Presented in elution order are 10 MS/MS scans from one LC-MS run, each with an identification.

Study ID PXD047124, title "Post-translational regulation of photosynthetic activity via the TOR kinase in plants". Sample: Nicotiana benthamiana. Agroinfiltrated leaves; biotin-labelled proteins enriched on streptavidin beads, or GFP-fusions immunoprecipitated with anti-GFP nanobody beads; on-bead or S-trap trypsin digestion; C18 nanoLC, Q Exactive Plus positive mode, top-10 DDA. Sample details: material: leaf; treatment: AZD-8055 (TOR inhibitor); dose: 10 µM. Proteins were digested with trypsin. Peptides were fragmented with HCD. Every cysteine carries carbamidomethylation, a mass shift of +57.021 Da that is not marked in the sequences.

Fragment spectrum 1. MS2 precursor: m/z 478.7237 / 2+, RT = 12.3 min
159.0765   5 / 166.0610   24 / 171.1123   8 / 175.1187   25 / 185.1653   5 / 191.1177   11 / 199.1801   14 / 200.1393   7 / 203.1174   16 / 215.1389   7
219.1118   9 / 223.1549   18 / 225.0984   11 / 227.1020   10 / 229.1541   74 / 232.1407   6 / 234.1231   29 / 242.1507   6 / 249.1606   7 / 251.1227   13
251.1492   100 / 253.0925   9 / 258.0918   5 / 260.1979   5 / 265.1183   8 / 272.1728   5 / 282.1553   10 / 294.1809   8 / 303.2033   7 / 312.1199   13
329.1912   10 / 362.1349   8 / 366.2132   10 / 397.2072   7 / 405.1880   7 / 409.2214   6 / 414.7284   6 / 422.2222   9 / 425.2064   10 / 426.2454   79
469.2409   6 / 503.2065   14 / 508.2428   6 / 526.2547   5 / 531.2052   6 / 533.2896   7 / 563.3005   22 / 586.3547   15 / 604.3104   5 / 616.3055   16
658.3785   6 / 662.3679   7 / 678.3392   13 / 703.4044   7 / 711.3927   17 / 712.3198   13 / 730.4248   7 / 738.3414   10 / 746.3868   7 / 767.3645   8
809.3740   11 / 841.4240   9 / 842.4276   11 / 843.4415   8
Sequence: FMDHPPGR, confident
Formula: C42H61N13O11S
Calculated monoisotopic mass: 955.4334 Da
Fragment assignments: {"y1": 175.1187, "y2": 232.1407, "y3": 329.1912, "y4": 426.2454, "y5": 563.3005, "y5^2": 282.1553, "y6": 678.3392, "y7": 809.3740, "y7^2": 405.1880, "b4": 531.2052, "y4-NH3": 409.2214, "a2": 251.1227, "a4": 503.2065}

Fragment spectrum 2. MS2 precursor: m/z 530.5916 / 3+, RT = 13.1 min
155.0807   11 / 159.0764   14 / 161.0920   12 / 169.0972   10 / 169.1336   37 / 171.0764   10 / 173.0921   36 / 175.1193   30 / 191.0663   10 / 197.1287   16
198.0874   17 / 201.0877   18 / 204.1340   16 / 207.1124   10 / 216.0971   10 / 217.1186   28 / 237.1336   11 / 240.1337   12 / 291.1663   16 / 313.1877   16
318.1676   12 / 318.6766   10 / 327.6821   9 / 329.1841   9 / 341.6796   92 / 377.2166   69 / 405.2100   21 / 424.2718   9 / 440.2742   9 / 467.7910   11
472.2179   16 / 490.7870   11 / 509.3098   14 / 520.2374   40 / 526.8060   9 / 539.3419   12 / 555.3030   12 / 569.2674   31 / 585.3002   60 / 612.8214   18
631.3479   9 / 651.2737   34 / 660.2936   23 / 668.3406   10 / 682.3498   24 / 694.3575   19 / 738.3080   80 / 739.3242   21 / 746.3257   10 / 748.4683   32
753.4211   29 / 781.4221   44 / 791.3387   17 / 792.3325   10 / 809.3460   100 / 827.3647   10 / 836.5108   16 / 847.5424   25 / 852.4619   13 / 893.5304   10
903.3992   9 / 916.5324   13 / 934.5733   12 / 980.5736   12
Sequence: IGREEPVASMDNSGK, confident
Formula: C64H108N20O25S
Calculated monoisotopic mass: 1588.7515 Da
Fragment assignments: {"y2": 204.1340, "y3": 291.1663, "y4": 405.2100, "y5": 520.2374, "y6": 651.2737, "y7": 738.3080, "y8": 809.3460, "b5": 585.3002, "b6": 682.3498, "b6^2": 341.6796, "b7": 781.4221, "b8": 852.4619, "y8-H2O": 791.3387, "a7": 753.4211, "internal AS": 159.0764, "internal PV-CO": 169.1336, "internal PV": 197.1287, "internal GREE": 472.2179}

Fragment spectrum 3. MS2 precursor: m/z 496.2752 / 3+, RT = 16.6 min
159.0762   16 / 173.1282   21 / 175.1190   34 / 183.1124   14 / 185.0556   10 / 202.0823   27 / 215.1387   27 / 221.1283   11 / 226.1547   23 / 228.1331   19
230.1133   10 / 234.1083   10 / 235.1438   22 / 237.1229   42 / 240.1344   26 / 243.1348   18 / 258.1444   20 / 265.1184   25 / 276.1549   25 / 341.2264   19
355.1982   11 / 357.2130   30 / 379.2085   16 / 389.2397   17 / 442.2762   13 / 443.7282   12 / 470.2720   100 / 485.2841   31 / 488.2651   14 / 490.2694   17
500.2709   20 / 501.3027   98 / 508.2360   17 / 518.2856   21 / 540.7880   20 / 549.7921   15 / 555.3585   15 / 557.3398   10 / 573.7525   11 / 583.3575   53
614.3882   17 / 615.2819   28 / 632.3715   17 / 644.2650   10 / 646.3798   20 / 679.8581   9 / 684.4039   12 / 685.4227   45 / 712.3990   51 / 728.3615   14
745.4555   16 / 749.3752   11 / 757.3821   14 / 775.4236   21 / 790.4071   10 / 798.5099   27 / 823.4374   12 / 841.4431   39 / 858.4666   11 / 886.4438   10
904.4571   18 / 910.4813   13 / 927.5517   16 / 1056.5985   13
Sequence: RLAELEEKELEK, confident
Formula: C64H111N17O23
Calculated monoisotopic mass: 1485.8039 Da
Fragment assignments: {"y2": 276.1549, "y3": 389.2397, "y4": 518.2856, "y5": 646.3798, "y6": 775.4236, "y7": 904.4571, "b3": 341.2264, "b4": 470.2720, "b5": 583.3575, "b6": 712.3990, "b7": 841.4431, "b9^2": 549.7921, "y2-H2O": 258.1444, "y4-H2O": 500.2709, "y6-H2O^2": 379.2085, "y7-H2O": 886.4438, "y7-H2O^2": 443.7282, "b7-H2O": 823.4374, "b9-H2O^2": 540.7880, "a4": 442.2762, "a5": 555.3585, "a6": 684.4039, "parent-H2O^3": 490.2694}

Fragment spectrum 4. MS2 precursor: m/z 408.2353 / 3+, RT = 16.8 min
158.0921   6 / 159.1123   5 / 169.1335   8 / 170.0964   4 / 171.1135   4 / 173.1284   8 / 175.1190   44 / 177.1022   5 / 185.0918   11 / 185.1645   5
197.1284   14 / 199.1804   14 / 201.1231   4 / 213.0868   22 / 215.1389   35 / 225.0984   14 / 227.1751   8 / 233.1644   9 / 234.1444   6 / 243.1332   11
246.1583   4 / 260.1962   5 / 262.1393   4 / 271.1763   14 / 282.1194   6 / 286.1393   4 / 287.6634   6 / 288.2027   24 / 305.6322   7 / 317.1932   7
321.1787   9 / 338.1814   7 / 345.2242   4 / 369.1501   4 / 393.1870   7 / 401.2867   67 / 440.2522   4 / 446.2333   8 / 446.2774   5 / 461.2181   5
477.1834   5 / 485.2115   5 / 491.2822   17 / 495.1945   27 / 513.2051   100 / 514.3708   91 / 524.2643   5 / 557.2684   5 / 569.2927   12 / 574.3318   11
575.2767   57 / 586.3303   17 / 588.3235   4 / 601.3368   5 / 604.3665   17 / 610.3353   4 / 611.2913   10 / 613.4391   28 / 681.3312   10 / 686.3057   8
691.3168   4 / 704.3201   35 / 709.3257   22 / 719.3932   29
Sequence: SHGSSGPVIIIR, confident
Formula: C53H91N17O16
Calculated monoisotopic mass: 1221.6830 Da
Fragment assignments: {"y1": 175.1190, "y2": 288.2027, "y3": 401.2867, "y4": 514.3708, "y5": 613.4391, "b2": 225.0984, "b3": 282.1194, "b4": 369.1501, "b6": 513.2051, "b7^2": 305.6322, "b8": 709.3257, "y1-NH3": 158.0921, "y2-NH3": 271.1763, "b6-H2O": 495.1945, "b8-H2O": 691.3168, "a6": 485.2115, "a8": 681.3312, "internal PV-CO": 169.1335, "internal PV": 197.1284, "internal II-CO": 199.1804, "internal II": 227.1751}

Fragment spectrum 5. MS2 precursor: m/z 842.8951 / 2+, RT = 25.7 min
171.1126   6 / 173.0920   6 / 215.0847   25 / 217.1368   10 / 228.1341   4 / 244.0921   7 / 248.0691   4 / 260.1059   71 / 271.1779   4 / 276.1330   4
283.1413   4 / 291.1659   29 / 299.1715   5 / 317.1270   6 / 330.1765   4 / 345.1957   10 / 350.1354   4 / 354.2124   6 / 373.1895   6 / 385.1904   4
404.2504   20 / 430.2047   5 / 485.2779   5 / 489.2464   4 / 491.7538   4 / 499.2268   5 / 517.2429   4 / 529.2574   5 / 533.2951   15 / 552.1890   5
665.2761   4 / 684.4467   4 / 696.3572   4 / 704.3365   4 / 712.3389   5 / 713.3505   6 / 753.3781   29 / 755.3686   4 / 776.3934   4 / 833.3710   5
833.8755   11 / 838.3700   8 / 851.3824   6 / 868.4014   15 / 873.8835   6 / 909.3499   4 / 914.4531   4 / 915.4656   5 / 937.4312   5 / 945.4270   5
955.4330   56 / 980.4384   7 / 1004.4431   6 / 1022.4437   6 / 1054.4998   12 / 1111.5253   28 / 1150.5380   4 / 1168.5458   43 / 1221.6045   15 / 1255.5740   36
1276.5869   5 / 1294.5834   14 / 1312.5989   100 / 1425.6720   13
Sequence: GAMLGSGGVSDGYEIGSK, confident
Formula: C70H113N19O27S
Calculated monoisotopic mass: 1683.7774 Da
Fragment assignments: {"y3": 291.1659, "y4": 404.2504, "y5": 533.2951, "y6": 696.3572, "y7": 753.3781, "y8": 868.4014, "y9": 955.4330, "y10": 1054.4998, "y11": 1111.5253, "y12": 1168.5458, "y13": 1255.5740, "y14": 1312.5989, "y15": 1425.6720, "y15^2": 713.3505, "b3": 260.1059, "b4": 373.1895, "b5": 430.2047, "b6": 517.2429, "y8-NH3": 851.3824, "y9-H2O": 937.4312, "y12-H2O": 1150.5380, "y14-H2O": 1294.5834, "y15-H2O^2": 704.3365, "b6-H2O": 499.2268, "b9-H2O": 712.3389, "a4": 345.1957, "a6": 489.2464, "internal LG": 171.1126, "internal GYE": 350.1354}

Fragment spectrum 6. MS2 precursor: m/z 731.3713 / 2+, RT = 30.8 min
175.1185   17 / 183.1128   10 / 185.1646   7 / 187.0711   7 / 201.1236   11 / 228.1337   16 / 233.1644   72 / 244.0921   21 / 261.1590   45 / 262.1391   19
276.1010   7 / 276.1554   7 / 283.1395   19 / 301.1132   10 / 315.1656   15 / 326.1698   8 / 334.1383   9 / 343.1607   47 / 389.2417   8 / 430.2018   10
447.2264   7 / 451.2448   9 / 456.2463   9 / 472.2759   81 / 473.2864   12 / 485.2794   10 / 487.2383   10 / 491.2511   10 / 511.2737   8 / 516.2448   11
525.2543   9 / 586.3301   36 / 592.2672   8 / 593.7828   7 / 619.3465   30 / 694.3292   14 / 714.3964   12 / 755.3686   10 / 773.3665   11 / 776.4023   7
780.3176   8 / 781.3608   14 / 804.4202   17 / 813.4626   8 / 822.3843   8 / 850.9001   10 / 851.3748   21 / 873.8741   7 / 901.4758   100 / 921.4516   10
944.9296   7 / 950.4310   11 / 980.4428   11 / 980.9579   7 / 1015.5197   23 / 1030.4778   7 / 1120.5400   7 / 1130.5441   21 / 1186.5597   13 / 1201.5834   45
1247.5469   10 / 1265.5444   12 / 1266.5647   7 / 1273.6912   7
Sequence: LFADNPGQFPIDK, confident
Formula: C68H100N16O20
Calculated monoisotopic mass: 1460.7300 Da
Protein match: Protein argonaute 2 (LOC104231256, A0A1U7WV82)
Fragment assignments: {"y2": 262.1391, "y4": 472.2759, "y5": 619.3465, "y7": 804.4202, "y8": 901.4758, "y8^2": 451.2448, "y9": 1015.5197, "y10": 1130.5441, "y11": 1201.5834, "b2": 261.1590, "b4": 447.2264, "a2": 233.1644, "internal AD": 187.0711, "internal PGQ": 283.1395, "internal ADN": 301.1132, "internal PID": 326.1698, "internal FAD": 334.1383}

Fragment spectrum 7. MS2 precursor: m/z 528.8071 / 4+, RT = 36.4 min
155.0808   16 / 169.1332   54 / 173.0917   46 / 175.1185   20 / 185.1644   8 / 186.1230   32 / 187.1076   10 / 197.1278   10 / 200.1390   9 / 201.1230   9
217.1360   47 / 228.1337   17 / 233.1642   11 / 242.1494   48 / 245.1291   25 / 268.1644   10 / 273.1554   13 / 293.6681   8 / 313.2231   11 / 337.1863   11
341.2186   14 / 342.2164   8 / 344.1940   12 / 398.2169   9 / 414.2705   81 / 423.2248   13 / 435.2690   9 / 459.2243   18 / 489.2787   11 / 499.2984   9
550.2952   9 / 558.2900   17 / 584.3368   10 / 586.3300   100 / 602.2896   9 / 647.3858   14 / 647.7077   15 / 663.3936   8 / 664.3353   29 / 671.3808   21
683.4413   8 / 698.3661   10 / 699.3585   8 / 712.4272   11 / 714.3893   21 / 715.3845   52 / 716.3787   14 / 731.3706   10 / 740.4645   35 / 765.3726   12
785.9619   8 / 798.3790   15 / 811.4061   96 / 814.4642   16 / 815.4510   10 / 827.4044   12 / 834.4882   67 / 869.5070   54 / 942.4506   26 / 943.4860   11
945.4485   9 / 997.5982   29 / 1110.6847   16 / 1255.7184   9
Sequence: TASGKPFVDVLKEGGVLPGIK, confident
Formula: C97H162N24O28
Calculated monoisotopic mass: 2111.1990 Da
Fragment assignments: {"y4": 414.2705, "y7": 683.4413, "y8": 740.4645, "y9": 869.5070, "y10": 997.5982, "y11": 1110.6847, "y14^2": 712.4272, "y15^2": 785.9619, "y16^2": 834.4882, "b2": 173.0917, "b14^2": 715.3845, "b2-H2O": 155.0808, "internal LPG": 268.1644, "internal SGK": 273.1554, "internal PFV": 344.1940, "internal PFVD": 459.2243, "internal PFVDV": 558.2900}

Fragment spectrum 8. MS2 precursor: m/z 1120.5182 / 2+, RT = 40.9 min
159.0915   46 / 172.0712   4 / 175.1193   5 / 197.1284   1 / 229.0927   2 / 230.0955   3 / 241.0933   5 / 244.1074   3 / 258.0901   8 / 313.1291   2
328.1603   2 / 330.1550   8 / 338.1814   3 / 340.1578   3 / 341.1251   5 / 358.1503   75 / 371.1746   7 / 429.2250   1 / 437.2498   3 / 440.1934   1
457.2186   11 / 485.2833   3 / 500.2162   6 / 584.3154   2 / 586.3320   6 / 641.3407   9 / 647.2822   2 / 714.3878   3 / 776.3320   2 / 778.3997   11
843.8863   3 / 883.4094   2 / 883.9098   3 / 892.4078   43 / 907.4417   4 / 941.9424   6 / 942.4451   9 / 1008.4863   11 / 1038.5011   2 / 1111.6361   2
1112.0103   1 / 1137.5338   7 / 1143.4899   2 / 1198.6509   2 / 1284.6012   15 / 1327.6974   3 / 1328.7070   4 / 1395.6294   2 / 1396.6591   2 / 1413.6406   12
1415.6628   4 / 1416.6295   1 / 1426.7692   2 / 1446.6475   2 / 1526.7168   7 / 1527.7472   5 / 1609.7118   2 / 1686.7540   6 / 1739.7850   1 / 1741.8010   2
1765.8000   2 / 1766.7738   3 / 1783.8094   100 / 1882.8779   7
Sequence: NGWVPCLEFETEHGFVYR, confident
Formula: C103H142N26O29S
Calculated monoisotopic mass: 2239.0157 Da
Fragment assignments: {"y1": 175.1193, "y2": 338.1814, "y3": 437.2498, "y4": 584.3154, "y5": 641.3407, "y6": 778.3997, "y7": 907.4417, "y8": 1008.4863, "y9": 1137.5338, "y10": 1284.6012, "y11": 1413.6406, "y12": 1526.7168, "y13": 1686.7540, "y13^2": 843.8863, "y14": 1783.8094, "y14^2": 892.4078, "y15": 1882.8779, "y15^2": 941.9424, "b2": 172.0712, "b3": 358.1503, "b4": 457.2186, "y11-H2O": 1395.6294, "y14-H2O": 1765.8000, "y14-NH3": 1766.7738, "y14-H2O^2": 883.4094, "b3-NH3": 341.1251, "b4-NH3": 440.1934, "a3": 330.1550, "a4": 429.2250, "parent-NH3^2": 1112.0103, "internal VP": 197.1284, "internal PC-CO": 230.0955, "internal GW": 244.1074, "internal PC": 258.0901, "internal PCL": 371.1746, "internal PCLE": 500.2162, "internal PCLEF": 647.2822, "internal PCLEFE": 776.3320, "immonium W": 159.0915, "y14-H2O^2 isotope": 883.9098, "y15^2 isotope": 942.4451}

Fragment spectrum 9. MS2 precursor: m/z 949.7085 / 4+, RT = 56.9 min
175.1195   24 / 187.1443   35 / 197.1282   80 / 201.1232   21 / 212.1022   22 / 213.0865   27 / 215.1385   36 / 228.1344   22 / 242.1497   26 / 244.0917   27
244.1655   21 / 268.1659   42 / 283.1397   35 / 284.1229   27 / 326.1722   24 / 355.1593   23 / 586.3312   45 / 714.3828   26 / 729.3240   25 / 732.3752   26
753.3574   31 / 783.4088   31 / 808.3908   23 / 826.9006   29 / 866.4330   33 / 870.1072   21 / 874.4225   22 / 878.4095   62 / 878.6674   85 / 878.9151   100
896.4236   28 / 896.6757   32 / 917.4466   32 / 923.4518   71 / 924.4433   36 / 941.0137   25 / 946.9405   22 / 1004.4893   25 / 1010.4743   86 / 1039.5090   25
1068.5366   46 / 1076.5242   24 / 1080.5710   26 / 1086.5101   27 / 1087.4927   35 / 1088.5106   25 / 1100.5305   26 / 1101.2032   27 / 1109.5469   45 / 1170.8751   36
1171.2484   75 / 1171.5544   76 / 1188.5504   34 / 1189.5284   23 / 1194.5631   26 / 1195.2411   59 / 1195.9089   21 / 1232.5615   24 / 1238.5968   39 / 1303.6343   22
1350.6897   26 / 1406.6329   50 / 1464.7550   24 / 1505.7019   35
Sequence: ITAPDAPYDDEKMKDVFQLIVSSFENLHDQSSR, probable
Formula: C166H255N43O57S
Calculated monoisotopic mass: 3794.8098 Da
Protein match: Sister chromatid cohesion protein PDS5 homolog D isoform X1 (LOC107830807, A0A1S4DKZ3)
Fragment assignments: {"y1": 175.1195, "y6": 729.3240, "y10": 1232.5615, "y12": 1406.6329, "y13": 1505.7019, "y13^2": 753.3574, "y15^2": 866.4330, "y22^3": 870.1072, "y27^3": 1076.5242, "y30^3": 1170.8751, "y30^4": 878.4095, "y31^3": 1194.5631, "b2": 215.1385, "b2-H2O": 197.1282, "b3-H2O": 268.1659, "a2": 187.1443, "internal APD": 284.1229, "internal APDA": 355.1593, "y30^4 isotope": 878.6674, "y30^4 2nd isotope": 878.9151}

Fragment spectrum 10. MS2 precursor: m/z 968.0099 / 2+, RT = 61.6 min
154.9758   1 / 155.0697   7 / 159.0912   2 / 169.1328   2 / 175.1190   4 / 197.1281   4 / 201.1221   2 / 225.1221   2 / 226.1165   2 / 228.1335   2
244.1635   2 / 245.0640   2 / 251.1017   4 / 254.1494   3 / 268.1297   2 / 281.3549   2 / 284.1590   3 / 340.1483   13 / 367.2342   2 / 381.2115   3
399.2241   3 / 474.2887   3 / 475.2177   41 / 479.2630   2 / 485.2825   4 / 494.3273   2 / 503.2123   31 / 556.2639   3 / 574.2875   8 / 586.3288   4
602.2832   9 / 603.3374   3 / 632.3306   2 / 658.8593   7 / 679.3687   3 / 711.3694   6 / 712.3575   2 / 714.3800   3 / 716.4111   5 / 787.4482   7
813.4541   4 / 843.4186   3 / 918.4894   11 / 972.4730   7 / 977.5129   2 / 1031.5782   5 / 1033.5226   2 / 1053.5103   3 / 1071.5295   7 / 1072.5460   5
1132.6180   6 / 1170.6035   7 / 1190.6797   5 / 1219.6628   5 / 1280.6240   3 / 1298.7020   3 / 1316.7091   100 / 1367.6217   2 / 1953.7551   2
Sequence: QLDYVPSTIMALEEVVK, confident
Formula: C87H143N19O28S
Calculated monoisotopic mass: 1934.0071 Da
Fragment assignments: {"y4": 474.2887, "y5": 603.3374, "y6": 716.4111, "y7": 787.4482, "y8": 918.4894, "y9": 1031.5782, "y10": 1132.6180, "y11": 1219.6628, "y12": 1316.7091, "y12^2": 658.8593, "y12-H2O": 1298.7020, "b2-NH3": 225.1221, "b3-NH3": 340.1483, "b4-NH3": 503.2123, "b5-NH3": 602.2832, "internal VP-CO": 169.1328, "internal VP": 197.1281, "internal VPS": 284.1590, "internal PSTI": 399.2241, "internal DYVP": 475.2177}